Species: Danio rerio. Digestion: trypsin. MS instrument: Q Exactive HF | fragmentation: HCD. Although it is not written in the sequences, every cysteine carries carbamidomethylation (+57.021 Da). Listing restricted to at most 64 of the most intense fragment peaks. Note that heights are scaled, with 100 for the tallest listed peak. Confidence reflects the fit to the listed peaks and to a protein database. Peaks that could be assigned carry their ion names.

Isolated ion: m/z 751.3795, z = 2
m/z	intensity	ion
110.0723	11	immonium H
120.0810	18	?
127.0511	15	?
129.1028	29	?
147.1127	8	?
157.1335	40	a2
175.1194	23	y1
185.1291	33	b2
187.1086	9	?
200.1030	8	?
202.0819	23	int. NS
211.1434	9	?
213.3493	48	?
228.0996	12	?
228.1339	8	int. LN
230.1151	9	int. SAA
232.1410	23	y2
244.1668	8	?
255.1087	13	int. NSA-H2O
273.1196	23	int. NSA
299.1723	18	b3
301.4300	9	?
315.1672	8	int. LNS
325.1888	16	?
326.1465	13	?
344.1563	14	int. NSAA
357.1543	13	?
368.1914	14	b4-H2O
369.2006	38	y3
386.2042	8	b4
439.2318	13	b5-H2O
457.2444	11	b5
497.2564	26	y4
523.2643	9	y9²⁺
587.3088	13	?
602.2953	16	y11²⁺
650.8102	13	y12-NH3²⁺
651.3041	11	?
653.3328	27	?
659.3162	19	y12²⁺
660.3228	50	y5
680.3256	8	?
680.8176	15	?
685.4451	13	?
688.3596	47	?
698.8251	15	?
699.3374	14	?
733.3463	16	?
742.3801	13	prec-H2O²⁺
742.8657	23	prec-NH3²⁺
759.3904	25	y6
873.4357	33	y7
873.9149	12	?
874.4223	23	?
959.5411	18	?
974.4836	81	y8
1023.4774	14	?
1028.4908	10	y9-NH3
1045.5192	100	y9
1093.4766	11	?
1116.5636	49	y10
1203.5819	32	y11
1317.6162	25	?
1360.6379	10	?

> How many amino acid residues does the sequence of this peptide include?
14 residues in total.

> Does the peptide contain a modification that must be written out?
No, none to report.

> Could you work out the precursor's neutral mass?
1500.744 Da, obtained as 2 × (m/z − 1.00728).

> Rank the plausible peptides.
ALNSAATNVYQHGR
ID confidence: confident, 99%
Runners-up: nothing close

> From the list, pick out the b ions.
b2, b3, b4 and b5.